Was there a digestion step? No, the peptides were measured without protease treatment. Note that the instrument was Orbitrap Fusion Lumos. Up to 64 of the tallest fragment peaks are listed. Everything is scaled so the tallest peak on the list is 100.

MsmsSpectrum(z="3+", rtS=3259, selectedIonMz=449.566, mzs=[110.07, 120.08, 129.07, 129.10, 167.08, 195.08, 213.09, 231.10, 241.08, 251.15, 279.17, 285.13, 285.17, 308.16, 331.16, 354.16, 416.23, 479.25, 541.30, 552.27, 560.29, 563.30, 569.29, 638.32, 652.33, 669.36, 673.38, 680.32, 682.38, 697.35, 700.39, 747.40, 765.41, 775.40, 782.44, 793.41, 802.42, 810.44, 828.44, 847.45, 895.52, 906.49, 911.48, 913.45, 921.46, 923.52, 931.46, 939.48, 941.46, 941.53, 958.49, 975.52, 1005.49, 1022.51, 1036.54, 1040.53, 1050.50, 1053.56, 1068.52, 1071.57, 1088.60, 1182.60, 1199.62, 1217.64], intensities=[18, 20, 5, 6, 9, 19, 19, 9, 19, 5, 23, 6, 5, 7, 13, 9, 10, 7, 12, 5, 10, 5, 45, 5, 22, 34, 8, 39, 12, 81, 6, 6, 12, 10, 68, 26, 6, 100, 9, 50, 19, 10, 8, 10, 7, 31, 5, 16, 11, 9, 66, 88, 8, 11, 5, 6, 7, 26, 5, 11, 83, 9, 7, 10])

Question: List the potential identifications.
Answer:
#1 EELQRQFHLF 99%

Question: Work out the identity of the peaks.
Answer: 279.17 (y2), 416.23 (y3), 563.30 (y4), 847.45 (y6), 975.52 (y7), 1088.60 (y8), 1217.64 (y9), 931.46 (b7), 1068.52 (b8), 958.49 (y7-17), 1071.57 (y8-17), 1199.62 (y9-18), 241.08 (b2-18), 354.16 (b3-18), 638.32 (b5-18), 913.45 (b7-18), 1050.50 (b8-18), 231.10 (a2), 1040.53 (a8), 560.29 (QRQF internal), 569.29 (RQFH internal), 110.07 (imm(H)), 120.08 (imm(F))